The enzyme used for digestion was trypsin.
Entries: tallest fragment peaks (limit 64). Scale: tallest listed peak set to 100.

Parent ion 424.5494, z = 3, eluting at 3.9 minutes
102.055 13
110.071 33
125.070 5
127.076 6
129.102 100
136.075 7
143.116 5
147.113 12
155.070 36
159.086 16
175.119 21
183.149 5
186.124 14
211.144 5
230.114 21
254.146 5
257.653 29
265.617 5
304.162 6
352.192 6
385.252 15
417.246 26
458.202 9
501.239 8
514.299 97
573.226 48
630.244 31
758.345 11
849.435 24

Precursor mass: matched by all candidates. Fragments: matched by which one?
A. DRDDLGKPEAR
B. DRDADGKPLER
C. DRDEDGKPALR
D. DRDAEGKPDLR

B, DRDADGKPLER.

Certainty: 99%
Fragment ions: 175.12 -> y1, 304.16 -> y2, 417.25 -> y3, 514.30 -> y4, 257.65 -> y4 2+, 458.20 -> b4, 573.23 -> b5, 630.24 -> b6, 758.35 -> b7, 183.15 -> int PL-CO, 186.12 -> int GK, 211.14 -> int PL, 102.06 -> E immonium